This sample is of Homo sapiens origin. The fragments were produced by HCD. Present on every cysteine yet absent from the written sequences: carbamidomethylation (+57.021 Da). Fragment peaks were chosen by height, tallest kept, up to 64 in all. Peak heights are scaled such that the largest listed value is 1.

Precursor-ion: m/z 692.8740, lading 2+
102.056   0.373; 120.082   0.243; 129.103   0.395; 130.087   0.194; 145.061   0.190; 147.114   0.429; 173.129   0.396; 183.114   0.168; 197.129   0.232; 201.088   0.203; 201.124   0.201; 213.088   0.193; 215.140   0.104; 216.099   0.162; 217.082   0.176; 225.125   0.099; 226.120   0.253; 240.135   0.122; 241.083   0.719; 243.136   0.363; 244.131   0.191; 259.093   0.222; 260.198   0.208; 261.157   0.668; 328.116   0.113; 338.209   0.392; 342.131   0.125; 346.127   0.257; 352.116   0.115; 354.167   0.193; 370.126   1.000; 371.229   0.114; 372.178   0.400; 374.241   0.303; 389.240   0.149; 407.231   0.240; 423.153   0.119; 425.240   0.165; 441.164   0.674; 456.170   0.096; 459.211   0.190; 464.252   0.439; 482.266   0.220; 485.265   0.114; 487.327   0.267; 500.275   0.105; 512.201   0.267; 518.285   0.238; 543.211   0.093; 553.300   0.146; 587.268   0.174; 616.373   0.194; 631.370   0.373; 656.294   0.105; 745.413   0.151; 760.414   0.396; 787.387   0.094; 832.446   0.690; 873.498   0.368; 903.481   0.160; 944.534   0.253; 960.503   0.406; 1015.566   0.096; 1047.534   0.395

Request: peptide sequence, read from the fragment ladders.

Since the precursor at m/z 692.8740 has charge 2+, its neutral mass is 1383.733 Da.

The y series goes from the C-terminus, and its starting value is water plus a proton (19.018):
y1 147.114: +128.096 = K
y2 261.157: +114.043 = N
y3 374.241: +113.084 = L/I
y4 487.327: +113.086 = L/I
y5 616.373: +129.046 = E
y6 745.413: +129.040 = E
y7 832.446: +87.033 = S
y8 903.481: +71.035 = A
y9 960.503: +57.022 = G
y10 1047.534: +87.031 = S
The last y ion falls 337.21 short of MH+, which corresponds to a gap, left open

b series, read from the N-terminus, starting from a proton (1.007):
b(n) 225.125: +224.118 = a gap, left open
b(n) 338.209: +113.084 = L/I
b(n) 425.240: +87.031 = S
b(n) 482.266: +57.026 = G
b(n) 553.300: +71.034 = A

Reading, N- to C-terminus: <gap 224.118>LSGASEELLNK (unresolved stretches are given as masses). L = Leu or Ile.

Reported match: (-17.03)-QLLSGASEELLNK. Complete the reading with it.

224.118 = (-17.03)-QL (calculated 224.116)
The whole peptide comes to 1383.725 Da, against 1383.733 measured.

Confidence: high, 99%
Fragment assignments: 147.114 -> y1, 261.157 -> y2, 374.241 -> y3, 487.327 -> y4, 616.373 -> y5, 745.413 -> y6, 832.446 -> y7, 903.481 -> y8, 960.503 -> y9, 1047.534 -> y10, 225.125 -> b2, 338.209 -> b3, 425.240 -> b4, 482.266 -> b5, 553.300 -> b6, 129.103 -> y1-H2O, 130.087 -> y1-NH3, 244.131 -> y2-NH3, 407.231 -> b4-H2O, 464.252 -> b5-H2O, 197.129 -> a2, 216.099 -> internal-SGA, 328.116 -> internal-SEE-H2O, 346.127 -> internal-SEE, 354.167 -> internal-EEL-H2O, 371.229 -> internal-LLSG, 372.178 -> internal-EEL, 459.211 -> internal-SEEL, 485.265 -> internal-EELL, 102.056 -> imm(E)